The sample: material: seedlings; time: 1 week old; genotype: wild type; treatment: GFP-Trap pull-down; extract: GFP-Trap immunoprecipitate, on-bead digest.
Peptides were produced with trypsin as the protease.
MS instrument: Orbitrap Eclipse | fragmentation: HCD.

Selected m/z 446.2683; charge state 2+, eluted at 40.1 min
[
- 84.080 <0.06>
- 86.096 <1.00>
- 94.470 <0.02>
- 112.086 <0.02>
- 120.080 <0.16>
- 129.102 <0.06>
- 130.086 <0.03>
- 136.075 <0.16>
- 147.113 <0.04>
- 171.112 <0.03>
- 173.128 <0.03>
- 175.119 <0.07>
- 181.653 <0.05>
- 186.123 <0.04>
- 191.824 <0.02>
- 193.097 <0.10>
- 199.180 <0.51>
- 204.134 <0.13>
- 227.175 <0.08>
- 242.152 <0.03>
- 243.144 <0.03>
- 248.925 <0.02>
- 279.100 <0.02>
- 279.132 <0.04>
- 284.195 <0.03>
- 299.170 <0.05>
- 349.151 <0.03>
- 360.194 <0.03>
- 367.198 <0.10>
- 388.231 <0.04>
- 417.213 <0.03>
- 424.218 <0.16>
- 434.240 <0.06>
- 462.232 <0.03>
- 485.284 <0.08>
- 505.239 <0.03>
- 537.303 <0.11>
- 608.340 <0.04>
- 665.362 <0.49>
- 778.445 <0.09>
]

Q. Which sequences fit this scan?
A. LLGALGYGK (99%)

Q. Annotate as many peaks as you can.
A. 84.080 (imm. K-NH3); 86.096 (imm. L/I); 129.102 (y1-H2O); 130.086 (y1-NH3); 136.075 (imm. Y); 147.113 (y1); 171.112 (LG internal); 186.123 (y2-H2O); 199.180 (a2); 204.134 (y2); 227.175 (b2); 242.152 (LGA internal); 284.195 (b3); 299.170 (GALG internal); 367.198 (y3); 424.218 (y4); 537.303 (y5); 608.340 (y6); 665.362 (y7); 778.445 (y8)

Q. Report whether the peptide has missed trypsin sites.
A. No missed sites.

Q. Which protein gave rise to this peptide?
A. Ribonucleoside-diphosphate reductase small chain C (TSO2, Q9LSD0), residues 268 to 276.

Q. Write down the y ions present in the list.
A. y1, y2, y3, y4, y5, y6, y7 and y8.

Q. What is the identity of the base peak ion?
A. What appears at m/z 86.096 is imm. L/I, namely the immonium ion of leucine or isoleucine.